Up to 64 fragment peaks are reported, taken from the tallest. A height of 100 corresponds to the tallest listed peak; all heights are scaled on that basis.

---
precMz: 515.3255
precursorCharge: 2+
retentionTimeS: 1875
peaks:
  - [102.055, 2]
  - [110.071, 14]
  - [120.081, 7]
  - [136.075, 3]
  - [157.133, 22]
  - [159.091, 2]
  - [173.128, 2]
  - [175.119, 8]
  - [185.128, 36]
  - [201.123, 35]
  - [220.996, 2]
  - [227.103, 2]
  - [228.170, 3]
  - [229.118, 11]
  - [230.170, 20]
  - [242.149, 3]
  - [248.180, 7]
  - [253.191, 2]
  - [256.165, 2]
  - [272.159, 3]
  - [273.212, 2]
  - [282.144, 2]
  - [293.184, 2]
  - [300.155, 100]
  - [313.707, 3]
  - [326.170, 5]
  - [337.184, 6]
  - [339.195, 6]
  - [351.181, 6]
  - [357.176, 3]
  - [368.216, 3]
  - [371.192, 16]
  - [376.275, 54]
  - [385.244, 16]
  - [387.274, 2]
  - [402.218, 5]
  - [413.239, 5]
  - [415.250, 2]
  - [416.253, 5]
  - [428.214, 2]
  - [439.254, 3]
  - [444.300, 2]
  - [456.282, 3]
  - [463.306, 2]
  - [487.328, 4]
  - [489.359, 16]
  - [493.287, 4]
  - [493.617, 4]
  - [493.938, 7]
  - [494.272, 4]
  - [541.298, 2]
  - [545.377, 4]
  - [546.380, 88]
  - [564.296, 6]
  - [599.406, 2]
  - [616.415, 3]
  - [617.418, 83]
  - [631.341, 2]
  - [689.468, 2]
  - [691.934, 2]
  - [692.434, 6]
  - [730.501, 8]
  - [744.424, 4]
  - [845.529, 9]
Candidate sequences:
- LADIAGLK[TMT6plex] | 90%
Modifications: a TMT 6/10/11-plex tag on K8
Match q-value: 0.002
Protein: ABC transporter substrate-binding protein (DQK91_16210, A0A6P1ZEA1)
Protein's organism: Oceanidesulfovibrio marinus
Assigned peaks:
- a2, 157.13
- b2, 185.13
- internal-DI-28, 201.12
- internal-DI, 229.12
- tag ion, 230.17
- internal-IAG, 242.15
- a3, 272.16
- b3-18, 282.14
- b3, 300.16
- internal-DIAG, 357.18
- internal-ADIA, 371.19
- y1, 376.28
- a4, 385.24
- b4, 413.24
- y2, 489.36
- b6, 541.30
- y3, 546.38
- y4-18, 599.41
- y4, 617.42
- y5, 730.50
- y6, 845.53

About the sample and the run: The sample was sourced from Oceanidesulfovibrio marinus. Conditions of this sample: run type: fraction series; strain: CS1; material: cells. Proteins were subjected to digestion with trypsin. Precursors were fragmented using HCD; instrument: Q Exactive Plus.